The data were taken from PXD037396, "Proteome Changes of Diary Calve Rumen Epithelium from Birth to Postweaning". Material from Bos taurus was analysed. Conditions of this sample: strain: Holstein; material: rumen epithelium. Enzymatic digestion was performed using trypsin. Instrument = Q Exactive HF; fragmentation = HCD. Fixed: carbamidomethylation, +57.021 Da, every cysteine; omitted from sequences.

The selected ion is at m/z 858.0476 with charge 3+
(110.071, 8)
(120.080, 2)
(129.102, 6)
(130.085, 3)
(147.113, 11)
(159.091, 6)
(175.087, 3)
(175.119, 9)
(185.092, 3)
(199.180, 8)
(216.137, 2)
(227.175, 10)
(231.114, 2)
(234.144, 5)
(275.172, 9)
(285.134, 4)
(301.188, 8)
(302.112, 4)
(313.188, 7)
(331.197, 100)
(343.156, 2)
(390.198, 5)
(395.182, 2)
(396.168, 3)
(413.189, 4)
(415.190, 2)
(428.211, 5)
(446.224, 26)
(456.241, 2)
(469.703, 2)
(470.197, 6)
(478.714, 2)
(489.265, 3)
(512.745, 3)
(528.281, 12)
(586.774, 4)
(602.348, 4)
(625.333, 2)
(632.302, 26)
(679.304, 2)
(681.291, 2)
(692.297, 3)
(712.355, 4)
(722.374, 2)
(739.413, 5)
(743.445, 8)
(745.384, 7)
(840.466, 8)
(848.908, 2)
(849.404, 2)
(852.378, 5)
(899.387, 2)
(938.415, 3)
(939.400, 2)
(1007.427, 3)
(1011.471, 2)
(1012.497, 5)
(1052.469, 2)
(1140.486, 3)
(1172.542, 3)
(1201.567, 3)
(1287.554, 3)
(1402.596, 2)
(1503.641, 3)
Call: QFHFHW(+15.99)GITDDCGSEHLVDGAK
Estimated probability: 0.75
Measured neutral mass: 2571.121 Da
Peak labels: 147.113 y1 | 275.172 y3 | 390.198 y4 | 489.265 y5 | 602.348 y6 | 739.413 y7 | 1012.497 y10 | 1172.542 y11 | 586.774 y11^2+ | 1287.554 y12 | 1402.596 y13 | 1503.641 y14 | 938.415 y17^2+ | 413.189 b3 | 899.387 b6 | 478.714 b7^2+ | 129.102 y1-H2O | 130.085 y1-NH3 | 722.374 y7-NH3 | 395.182 b3-H2O | 396.168 b3-NH3 | 679.304 b5-H2O | 939.400 b7-NH3 | 469.703 b7-H2O^2+ | 470.197 b7-NH3^2+ | 1052.469 b8-NH3 | 692.297 b11-NH3^2+ | 1140.486 b19-H2O^2+ | 852.378 precursor-NH3^3+ | 110.071 immonium H | 120.080 immonium F | 159.091 immonium W